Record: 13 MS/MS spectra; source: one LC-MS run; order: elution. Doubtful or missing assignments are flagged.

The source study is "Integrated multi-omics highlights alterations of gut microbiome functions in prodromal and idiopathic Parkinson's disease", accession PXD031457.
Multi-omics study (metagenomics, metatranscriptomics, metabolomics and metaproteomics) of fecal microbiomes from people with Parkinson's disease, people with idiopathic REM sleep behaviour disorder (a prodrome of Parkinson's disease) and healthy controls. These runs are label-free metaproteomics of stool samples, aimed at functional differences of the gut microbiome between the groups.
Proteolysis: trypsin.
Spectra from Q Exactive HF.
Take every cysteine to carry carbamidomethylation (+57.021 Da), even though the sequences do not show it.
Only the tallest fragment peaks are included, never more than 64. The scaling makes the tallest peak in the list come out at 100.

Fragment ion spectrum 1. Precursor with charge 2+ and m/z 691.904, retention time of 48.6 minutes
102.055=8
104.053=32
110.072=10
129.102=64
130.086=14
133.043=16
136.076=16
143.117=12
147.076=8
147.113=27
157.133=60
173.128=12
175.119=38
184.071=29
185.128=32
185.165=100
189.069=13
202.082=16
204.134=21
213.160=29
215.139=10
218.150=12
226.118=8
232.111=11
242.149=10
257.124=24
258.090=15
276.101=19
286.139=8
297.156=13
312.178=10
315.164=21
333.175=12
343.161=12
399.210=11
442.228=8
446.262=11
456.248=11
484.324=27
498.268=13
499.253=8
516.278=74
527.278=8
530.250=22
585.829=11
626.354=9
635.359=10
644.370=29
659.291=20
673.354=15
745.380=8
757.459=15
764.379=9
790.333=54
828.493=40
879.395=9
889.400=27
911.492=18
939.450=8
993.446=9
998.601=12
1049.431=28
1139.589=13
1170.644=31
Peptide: IVGDGIAIKPTGNK [99%]
Modifications: none | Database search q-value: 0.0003
Interpreted peaks:
| m/z | ion |
|---|---|
| 129.10 | y1-H2O+ |
| 130.09 | y1-NH3+ |
| 147.11 | y1+ |
| 185.17 | a2+ |
| 213.16 | b2+ |
| 242.15 | internal GIA |
| 286.14 | internal DGI |
| 343.16 | internal GDGI |
| 442.23 | b5+ |
| 498.27 | y5-H2O+ |
| 499.25 | y5-NH3+ |
| 516.28 | y5+ |
| 585.83 | y12++ |
| 626.35 | b7+ |
| 635.36 | y13++ |
| 644.37 | y6+ |
| 757.46 | y7+ |
| 828.49 | y8+ |
| 998.60 | y10+ |
| 1170.64 | y12+ |

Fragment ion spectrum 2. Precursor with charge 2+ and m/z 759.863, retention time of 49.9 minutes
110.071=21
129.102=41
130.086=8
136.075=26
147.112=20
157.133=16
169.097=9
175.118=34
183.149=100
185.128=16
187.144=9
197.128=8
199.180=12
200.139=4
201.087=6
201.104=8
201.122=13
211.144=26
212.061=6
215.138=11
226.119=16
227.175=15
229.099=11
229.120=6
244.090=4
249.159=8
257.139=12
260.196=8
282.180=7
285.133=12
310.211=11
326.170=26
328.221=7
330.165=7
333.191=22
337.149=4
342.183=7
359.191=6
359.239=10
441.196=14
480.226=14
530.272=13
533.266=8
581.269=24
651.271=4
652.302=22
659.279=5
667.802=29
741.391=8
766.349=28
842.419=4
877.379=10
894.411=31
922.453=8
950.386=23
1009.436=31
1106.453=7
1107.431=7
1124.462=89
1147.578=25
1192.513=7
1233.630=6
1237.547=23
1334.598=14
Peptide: IAPIDDQNATSSMR [99%]
Modifications: none | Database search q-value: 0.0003
Interpreted peaks:
| m/z | ion |
|---|---|
| 157.13 | a2+ |
| 175.12 | y1+ |
| 185.13 | b2+ |
| 282.18 | b3+ |
| 326.17 | internal PID |
| 441.20 | internal PIDD |
| 480.23 | y4+ |
| 581.27 | y5+ |
| 652.30 | y6+ |
| 667.80 | y12++ |
| 766.35 | y7+ |
| 877.38 | y8-NH3+ |
| 894.41 | y8+ |
| 1009.44 | y9+ |
| 1106.45 | y10-H2O+ |
| 1107.43 | y10-NH3+ |
| 1124.46 | y10+ |
| 1237.55 | y11+ |
| 1334.60 | y12+ |

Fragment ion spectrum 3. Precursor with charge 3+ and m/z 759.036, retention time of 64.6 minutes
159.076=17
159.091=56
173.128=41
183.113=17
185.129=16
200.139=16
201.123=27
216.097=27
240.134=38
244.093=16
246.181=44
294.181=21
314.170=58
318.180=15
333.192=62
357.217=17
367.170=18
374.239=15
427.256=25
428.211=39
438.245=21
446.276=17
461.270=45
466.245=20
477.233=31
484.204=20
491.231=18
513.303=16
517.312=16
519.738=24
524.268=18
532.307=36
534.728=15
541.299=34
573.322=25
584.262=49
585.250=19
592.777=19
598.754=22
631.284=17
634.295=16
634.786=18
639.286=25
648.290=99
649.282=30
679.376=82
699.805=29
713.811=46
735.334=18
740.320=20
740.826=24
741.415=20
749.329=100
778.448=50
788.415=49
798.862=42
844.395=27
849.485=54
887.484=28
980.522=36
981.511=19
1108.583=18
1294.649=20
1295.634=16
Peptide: VTGAHTYGGHGEQMAVFASQVK [99%]
Modifications: none | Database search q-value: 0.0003
Interpreted peaks:
| m/z | ion |
|---|---|
| 159.08 | internal TG |
| 173.13 | a2+ |
| 183.11 | b2-H2O+ |
| 201.12 | b2+ |
| 216.10 | internal SQ |
| 240.13 | b3-H2O+ |
| 246.18 | y2+ |
| 318.18 | internal AVF |
| 357.22 | y3-NH3+ |
| 367.17 | internal TGAH |
| 374.24 | y3+ |
| 438.25 | a5+ |
| 461.27 | y4+ |
| 466.25 | b5+ |
| 491.23 | b10++ |
| 519.74 | b11++ |
| 532.31 | y5+ |
| 584.26 | b12++ |
| 639.29 | b13-H2O++ |
| 648.29 | b13++ |
| 679.38 | y6+ |
| 713.81 | b14++ |
| 740.32 | b15-H2O++ |
| 740.83 | b15-H2O++ isotope |
| 749.33 | b15++ |
| 778.45 | y7+ |
| 798.86 | b16++ |
| 844.40 | b9+ |
| 849.49 | y8+ |
| 980.52 | y9+ |
| 1108.58 | y10+ |
| 1294.65 | y12+ |

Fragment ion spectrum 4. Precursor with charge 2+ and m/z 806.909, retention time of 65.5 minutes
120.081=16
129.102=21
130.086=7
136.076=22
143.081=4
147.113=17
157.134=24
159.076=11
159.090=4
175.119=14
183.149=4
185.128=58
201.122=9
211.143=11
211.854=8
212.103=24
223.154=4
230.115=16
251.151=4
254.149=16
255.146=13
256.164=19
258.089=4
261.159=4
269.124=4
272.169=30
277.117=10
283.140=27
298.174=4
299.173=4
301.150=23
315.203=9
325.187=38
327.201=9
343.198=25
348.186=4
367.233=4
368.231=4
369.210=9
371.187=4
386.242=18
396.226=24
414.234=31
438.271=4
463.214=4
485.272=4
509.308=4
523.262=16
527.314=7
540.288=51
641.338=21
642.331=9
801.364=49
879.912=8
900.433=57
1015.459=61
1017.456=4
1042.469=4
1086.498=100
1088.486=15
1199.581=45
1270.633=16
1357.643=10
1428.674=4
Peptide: LAASAIADVCTPGNPR [99%]
Modifications: only the fixed ones | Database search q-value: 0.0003
Interpreted peaks:
| m/z | ion |
|---|---|
| 143.08 | internal AA |
| 157.13 | a2+ |
| 159.08 | internal AS |
| 175.12 | y1+ |
| 185.13 | b2+ |
| 212.10 | internal NP |
| 230.12 | internal AAS |
| 255.15 | y2-NH3+ |
| 256.16 | b3+ |
| 269.12 | internal PGN |
| 272.17 | y2+ |
| 301.15 | internal AASA |
| 315.20 | a4+ |
| 325.19 | b4-H2O+ |
| 343.20 | b4+ |
| 396.23 | b5-H2O+ |
| 414.23 | b5+ |
| 509.31 | b6-H2O+ |
| 523.26 | y5-NH3+ |
| 527.31 | b6+ |
| 540.29 | y5+ |
| 641.34 | y6+ |
| 801.36 | y7+ |
| 900.43 | y8+ |
| 1015.46 | y9+ |
| 1086.50 | y10+ |
| 1199.58 | y11+ |
| 1270.63 | y12+ |
| 1357.64 | y13+ |
| 1428.67 | y14+ |

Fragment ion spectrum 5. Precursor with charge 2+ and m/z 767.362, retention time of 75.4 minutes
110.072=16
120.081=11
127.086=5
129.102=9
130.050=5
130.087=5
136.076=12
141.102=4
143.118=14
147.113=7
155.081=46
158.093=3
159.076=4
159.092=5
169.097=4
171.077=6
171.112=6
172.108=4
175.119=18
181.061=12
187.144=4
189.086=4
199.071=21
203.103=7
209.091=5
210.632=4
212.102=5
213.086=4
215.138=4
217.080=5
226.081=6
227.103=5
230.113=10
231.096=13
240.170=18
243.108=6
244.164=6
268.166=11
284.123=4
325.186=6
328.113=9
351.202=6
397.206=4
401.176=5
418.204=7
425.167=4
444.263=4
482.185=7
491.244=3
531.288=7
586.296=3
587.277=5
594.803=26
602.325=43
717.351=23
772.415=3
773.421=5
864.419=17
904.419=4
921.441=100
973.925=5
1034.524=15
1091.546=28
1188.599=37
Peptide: ESEPGIGFDALNER [99%]
Modifications: none | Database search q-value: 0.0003
Interpreted peaks:
| m/z | ion |
|---|---|
| 120.08 | imm F |
| 127.09 | internal PG-CO |
| 143.12 | internal GI-CO |
| 155.08 | internal PG |
| 158.09 | y1-NH3+ |
| 171.11 | internal GI |
| 175.12 | y1+ |
| 189.09 | a2+ |
| 199.07 | b2-H2O+ |
| 209.09 | internal EP-H2O |
| 217.08 | b2+ |
| 227.10 | internal EP |
| 268.17 | internal PGI |
| 284.12 | internal EPG |
| 325.19 | internal PGIG |
| 328.11 | b3-H2O+ |
| 397.21 | internal EPGI |
| 401.18 | y3-NH3+ |
| 418.20 | y3+ |
| 425.17 | b4-H2O+ |
| 482.19 | b5-H2O+ |
| 531.29 | y4+ |
| 587.28 | internal PGIGFD |
| 594.80 | y11++ |
| 602.33 | y5+ |
| 717.35 | y6+ |
| 864.42 | y7+ |
| 904.42 | y8-NH3+ |
| 921.44 | y8+ |
| 1034.52 | y9+ |
| 1091.55 | y10+ |
| 1188.60 | y11+ |

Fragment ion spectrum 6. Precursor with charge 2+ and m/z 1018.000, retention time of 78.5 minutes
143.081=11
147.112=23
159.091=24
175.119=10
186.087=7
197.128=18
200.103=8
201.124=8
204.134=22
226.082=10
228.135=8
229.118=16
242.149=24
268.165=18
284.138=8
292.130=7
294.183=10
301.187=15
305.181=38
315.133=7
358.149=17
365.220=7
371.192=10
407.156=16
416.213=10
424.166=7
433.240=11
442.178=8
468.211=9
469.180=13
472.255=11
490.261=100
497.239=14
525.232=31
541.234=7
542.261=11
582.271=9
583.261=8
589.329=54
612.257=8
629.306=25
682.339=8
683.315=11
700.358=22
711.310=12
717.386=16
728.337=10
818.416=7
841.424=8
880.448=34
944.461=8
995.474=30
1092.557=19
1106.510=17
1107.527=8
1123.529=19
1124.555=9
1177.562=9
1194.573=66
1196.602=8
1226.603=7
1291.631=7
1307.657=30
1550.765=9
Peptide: AAVENGWLAQDYQVGQTGK [99%]
Modifications: none | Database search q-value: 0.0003
Interpreted peaks:
| m/z | ion |
|---|---|
| 143.08 | b2+ |
| 147.11 | y1+ |
| 159.09 | imm W |
| 186.09 | internal GQ |
| 200.10 | internal AQ |
| 201.12 | internal VE-CO |
| 204.13 | y2+ |
| 228.14 | internal QV |
| 229.12 | internal VE |
| 242.15 | b3+ |
| 292.13 | internal YQ |
| 305.18 | y3+ |
| 358.15 | internal NGW |
| 371.19 | b4+ |
| 407.16 | internal QDY |
| 416.21 | y4-NH3+ |
| 433.24 | y4+ |
| 468.21 | b5-NH3+ |
| 472.26 | y5-H2O+ |
| 490.26 | y5+ |
| 525.23 | b6-NH3+ |
| 542.26 | b6+ |
| 589.33 | y6+ |
| 700.36 | y7-NH3+ |
| 711.31 | b7-NH3+ |
| 717.39 | y7+ |
| 728.34 | b7+ |
| 841.42 | b8+ |
| 880.45 | y8+ |
| 995.47 | y9+ |
| 1106.51 | y10-NH3+ |
| 1123.53 | y10+ |
| 1194.57 | y11+ |
| 1307.66 | y12+ |
| 1550.77 | y14+ |

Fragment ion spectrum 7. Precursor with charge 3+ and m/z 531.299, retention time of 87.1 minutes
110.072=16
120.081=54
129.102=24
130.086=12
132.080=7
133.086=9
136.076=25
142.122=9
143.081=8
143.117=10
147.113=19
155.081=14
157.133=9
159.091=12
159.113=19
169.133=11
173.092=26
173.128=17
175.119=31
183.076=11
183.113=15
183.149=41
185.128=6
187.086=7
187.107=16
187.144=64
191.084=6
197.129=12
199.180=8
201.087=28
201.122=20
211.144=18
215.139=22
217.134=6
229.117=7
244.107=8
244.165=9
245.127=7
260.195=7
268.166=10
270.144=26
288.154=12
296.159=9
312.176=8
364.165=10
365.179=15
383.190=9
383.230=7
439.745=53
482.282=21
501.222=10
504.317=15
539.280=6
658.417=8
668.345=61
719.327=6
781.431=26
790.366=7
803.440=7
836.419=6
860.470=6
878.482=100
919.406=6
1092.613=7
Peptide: EALSVTIPLGEGIHR [99%]
Modifications: none | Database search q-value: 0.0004
Interpreted peaks:
| m/z | ion |
|---|---|
| 110.07 | imm H |
| 173.09 | a2+ |
| 175.12 | y1+ |
| 183.08 | b2-H2O+ |
| 201.09 | b2+ |
| 268.17 | internal PLG |
| 270.14 | internal SVT-H2O |
| 288.15 | internal SVT |
| 296.16 | b3-H2O+ |
| 312.18 | y2+ |
| 383.19 | b4-H2O+ |
| 439.75 | y8++ |
| 482.28 | y4+ |
| 668.35 | y6+ |
| 781.43 | y7+ |
| 860.47 | y8-H2O+ |
| 878.48 | y8+ |
| 1092.61 | y10+ |

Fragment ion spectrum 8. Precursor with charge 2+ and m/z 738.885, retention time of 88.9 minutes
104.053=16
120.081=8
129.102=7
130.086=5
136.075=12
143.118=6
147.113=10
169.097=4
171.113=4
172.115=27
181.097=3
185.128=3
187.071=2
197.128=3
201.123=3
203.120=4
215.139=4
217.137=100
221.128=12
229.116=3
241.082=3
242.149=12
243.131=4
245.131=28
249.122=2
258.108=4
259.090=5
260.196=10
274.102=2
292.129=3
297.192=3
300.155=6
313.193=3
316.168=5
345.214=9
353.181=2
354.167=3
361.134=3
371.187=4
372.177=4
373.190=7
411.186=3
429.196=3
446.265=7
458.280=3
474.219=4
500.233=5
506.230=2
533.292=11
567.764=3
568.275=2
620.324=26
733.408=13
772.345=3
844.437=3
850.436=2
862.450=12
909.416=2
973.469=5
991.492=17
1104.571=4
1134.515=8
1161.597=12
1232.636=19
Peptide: MIAGLEEISSGELK [99%]
Modifications: none | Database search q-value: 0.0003
Interpreted peaks:
| m/z | ion |
|---|---|
| 104.05 | imm M |
| 129.10 | y1-H2O+ |
| 130.09 | y1-NH3+ |
| 143.12 | internal GL-CO |
| 147.11 | y1+ |
| 171.11 | internal GL |
| 185.13 | internal IA |
| 187.07 | internal GE |
| 201.12 | internal IS |
| 215.14 | internal LE-CO |
| 217.14 | a2+ |
| 241.08 | internal EE-H2O |
| 242.15 | internal IAG |
| 243.13 | internal LE |
| 245.13 | b2+ |
| 259.09 | internal EE |
| 260.20 | y2+ |
| 274.10 | internal SGE |
| 300.16 | internal GLE |
| 316.17 | b3+ |
| 354.17 | internal LEE-H2O |
| 361.13 | internal SSGE |
| 372.18 | internal LEE |
| 373.19 | b4+ |
| 429.20 | internal GLEE |
| 533.29 | y5+ |
| 620.32 | y6+ |
| 733.41 | y7+ |
| 844.44 | y8-H2O+ |
| 862.45 | y8+ |
| 991.49 | y9+ |
| 1104.57 | y10+ |
| 1161.60 | y11+ |
| 1232.64 | y12+ |

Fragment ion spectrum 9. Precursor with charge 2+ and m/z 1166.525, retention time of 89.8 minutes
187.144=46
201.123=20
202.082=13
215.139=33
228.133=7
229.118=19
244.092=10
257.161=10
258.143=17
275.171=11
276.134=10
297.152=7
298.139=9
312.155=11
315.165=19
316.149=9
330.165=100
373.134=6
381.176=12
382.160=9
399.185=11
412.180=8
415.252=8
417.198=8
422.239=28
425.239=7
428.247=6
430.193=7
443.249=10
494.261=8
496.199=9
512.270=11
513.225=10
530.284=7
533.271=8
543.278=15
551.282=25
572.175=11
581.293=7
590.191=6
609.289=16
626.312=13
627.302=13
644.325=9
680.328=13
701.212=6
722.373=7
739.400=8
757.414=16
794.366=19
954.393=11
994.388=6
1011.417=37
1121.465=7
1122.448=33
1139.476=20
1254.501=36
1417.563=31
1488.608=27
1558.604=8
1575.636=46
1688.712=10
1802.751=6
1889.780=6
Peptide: TLDLSNLSAYDQGCNEEFQK [50%]; or TLDLSNISAYDQGCNEEFQK [50%]
I/L variants: identical fragment masses.
Interpreted peaks, assuming the first:
| m/z | ion |
|---|---|
| 187.14 | a2+ |
| 201.12 | internal LS |
| 202.08 | internal SN |
| 215.14 | b2+ |
| 228.13 | internal NL |
| 229.12 | internal LD |
| 244.09 | internal DQ |
| 257.16 | y2-H2O+ |
| 258.14 | y2-NH3+ |
| 275.17 | y2+ |
| 276.13 | internal FQ |
| 298.14 | internal DLS-H2O |
| 312.16 | b3-H2O+ |
| 315.17 | internal LSN |
| 316.15 | internal DLS |
| 330.17 | b3+ |
| 373.13 | internal NEE |
| 415.25 | a4+ |
| 422.24 | y3+ |
| 425.24 | b4-H2O+ |
| 428.25 | internal LSNL |
| 430.19 | internal DLSN |
| 443.25 | b4+ |
| 512.27 | b5-H2O+ |
| 530.28 | b5+ |
| 533.27 | y4-H2O+ |
| 551.28 | y4+ |
| 626.31 | b6-H2O+ |
| 627.30 | b6-NH3+ |
| 644.33 | b6+ |
| 680.33 | y5+ |
| 739.40 | b7-H2O+ |
| 757.41 | b7+ |
| 794.37 | y6+ |
| 954.39 | y7+ |
| 994.39 | y8-NH3+ |
| 1011.42 | y8+ |
| 1121.47 | y9-H2O+ |
| 1122.45 | y9-NH3+ |
| 1139.48 | y9+ |
| 1254.50 | y10+ |
| 1417.56 | y11+ |
| 1488.61 | y12+ |
| 1558.60 | y13-NH3+ |
| 1575.64 | y13+ |
| 1688.71 | y14+ |
| 1802.75 | y15+ |
| 1889.78 | y16+ |

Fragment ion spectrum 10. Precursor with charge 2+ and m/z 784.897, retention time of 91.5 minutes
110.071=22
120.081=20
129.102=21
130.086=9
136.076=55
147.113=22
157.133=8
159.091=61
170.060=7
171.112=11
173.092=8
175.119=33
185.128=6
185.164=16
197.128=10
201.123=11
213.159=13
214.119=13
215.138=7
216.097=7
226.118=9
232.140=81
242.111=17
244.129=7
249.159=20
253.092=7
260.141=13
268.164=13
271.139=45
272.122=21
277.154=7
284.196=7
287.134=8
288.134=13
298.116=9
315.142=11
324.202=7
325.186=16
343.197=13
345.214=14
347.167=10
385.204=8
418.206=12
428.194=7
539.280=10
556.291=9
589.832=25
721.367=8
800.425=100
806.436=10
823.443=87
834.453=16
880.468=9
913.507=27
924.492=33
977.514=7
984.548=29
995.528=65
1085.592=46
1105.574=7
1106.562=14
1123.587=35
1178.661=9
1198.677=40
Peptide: GTTWQATPGLFAYR [90%]
Modifications: none | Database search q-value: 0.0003
Interpreted peaks:
| m/z | ion |
|---|---|
| 120.08 | imm F |
| 136.08 | imm Y |
| 159.09 | imm W |
| 175.12 | y1+ |
| 242.11 | b3-H2O+ |
| 268.16 | internal PGL |
| 428.19 | b4-H2O+ |
| 556.29 | y4+ |
| 823.44 | y7+ |
| 924.49 | y8+ |
| 977.51 | y9-H2O+ |
| 995.53 | y9+ |
| 1105.57 | y10-H2O+ |
| 1106.56 | y10-NH3+ |
| 1123.59 | y10+ |
Likely also present: VNGVLTALPVSVADGR, charge 2, m/z 784.44; its peaks: b2+ 214.12, y2+ 232.14, b3+ 271.14, y3+ 347.17, y4+ 418.21, y8+ 800.43, y9+ 913.51, y10+ 984.55, y11+ 1085.59, y12+ 1198.68

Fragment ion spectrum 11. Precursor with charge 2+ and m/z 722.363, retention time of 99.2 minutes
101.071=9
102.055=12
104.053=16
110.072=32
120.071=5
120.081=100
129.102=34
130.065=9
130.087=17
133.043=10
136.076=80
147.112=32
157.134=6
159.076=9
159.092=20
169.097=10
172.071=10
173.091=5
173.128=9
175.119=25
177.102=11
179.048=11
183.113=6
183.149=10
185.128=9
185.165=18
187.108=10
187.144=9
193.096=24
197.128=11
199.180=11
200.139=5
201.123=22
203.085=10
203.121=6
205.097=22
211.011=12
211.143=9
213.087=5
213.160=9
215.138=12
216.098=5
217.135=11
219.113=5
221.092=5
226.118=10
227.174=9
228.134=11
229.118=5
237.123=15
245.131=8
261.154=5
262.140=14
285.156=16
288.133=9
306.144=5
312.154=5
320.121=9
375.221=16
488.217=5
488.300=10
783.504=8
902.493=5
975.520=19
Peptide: FGTYGDAMLILDK [99%]
Modifications: none | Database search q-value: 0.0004
Interpreted peaks:
| m/z | ion |
|---|---|
| 104.05 | imm M |
| 120.08 | imm F |
| 129.10 | y1-H2O+ |
| 130.09 | y1-NH3+ |
| 136.08 | imm Y |
| 147.11 | y1+ |
| 177.10 | a2+ |
| 205.10 | b2+ |
| 262.14 | y2+ |
| 288.13 | b3-H2O+ |
| 306.14 | b3+ |
| 375.22 | y3+ |
| 488.30 | y4+ |
| 975.52 | y9+ |

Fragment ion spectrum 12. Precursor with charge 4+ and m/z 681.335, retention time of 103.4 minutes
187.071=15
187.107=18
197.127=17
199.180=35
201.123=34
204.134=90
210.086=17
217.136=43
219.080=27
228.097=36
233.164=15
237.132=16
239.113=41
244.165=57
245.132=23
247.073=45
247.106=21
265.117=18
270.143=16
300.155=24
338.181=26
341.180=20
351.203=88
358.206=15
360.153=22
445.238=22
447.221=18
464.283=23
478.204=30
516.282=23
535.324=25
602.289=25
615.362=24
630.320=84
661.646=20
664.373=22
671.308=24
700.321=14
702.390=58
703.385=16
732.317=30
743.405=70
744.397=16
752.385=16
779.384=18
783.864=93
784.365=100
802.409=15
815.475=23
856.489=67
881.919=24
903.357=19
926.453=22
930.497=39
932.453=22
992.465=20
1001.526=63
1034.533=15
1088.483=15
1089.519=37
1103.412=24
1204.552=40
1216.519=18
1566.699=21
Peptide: ASSLYTVHTPVPAGHDYFDEALFGK [99%]
Modifications: none | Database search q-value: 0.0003
Interpreted peaks:
| m/z | ion |
|---|---|
| 187.11 | y2-NH3+ |
| 204.13 | y2+ |
| 228.10 | b3-H2O+ |
| 338.18 | internal TVH |
| 341.18 | b4-H2O+ |
| 351.20 | y3+ |
| 464.28 | y4+ |
| 478.20 | internal PAGHD |
| 535.32 | y5+ |
| 664.37 | y6+ |
| 671.31 | y11++ |
| 779.38 | y7+ |
| 783.86 | y14++ |
| 784.37 | y14++ isotope |
| 881.92 | y16++ |
| 926.45 | y8+ |
| 932.45 | y17++ |
| 992.47 | y18-NH3++ |
| 1089.52 | y9+ |
| 1204.55 | y10+ |
| 1566.70 | y14+ |

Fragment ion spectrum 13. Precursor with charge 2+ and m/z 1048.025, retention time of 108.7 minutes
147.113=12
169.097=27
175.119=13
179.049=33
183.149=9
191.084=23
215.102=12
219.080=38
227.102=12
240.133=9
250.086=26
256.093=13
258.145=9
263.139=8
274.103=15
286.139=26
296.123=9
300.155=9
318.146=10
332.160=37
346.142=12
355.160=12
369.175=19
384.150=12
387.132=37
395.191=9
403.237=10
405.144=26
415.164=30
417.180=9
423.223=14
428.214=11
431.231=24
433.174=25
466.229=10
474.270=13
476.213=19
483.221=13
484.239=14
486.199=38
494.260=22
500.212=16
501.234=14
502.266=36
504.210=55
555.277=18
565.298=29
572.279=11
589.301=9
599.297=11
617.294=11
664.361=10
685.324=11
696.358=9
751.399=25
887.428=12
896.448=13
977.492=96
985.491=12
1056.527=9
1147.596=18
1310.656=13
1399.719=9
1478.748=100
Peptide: SMVDAIPAYVAPESVAAFEK [99%]
Modifications: none | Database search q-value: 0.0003
Interpreted peaks:
| m/z | ion |
|---|---|
| 147.11 | y1+ |
| 169.10 | internal PA |
| 191.08 | a2+ |
| 215.10 | internal VD |
| 219.08 | b2+ |
| 227.10 | internal PE |
| 258.15 | y2-H2O+ |
| 263.14 | internal YV |
| 286.14 | internal VDA |
| 300.16 | internal DAI |
| 318.15 | b3+ |
| 332.16 | internal PAY |
| 346.14 | internal MVD |
| 415.16 | b4-H2O+ |
| 417.18 | internal MVDA |
| 423.22 | y3+ |
| 431.23 | internal PAYV |
| 433.17 | b4+ |
| 476.21 | a5+ |
| 484.24 | internal PESVA |
| 486.20 | b5-H2O+ |
| 494.26 | y4+ |
| 502.27 | internal PAYVA |
| 504.21 | b5+ |
| 555.28 | internal PESVAA |
| 565.30 | y5+ |
| 589.30 | a6+ |
| 617.29 | b6+ |
| 664.36 | y6+ |
| 751.40 | y7+ |
| 977.49 | y9+ |
| 1147.60 | y11+ |
| 1310.66 | y12+ |
| 1478.75 | y14+ |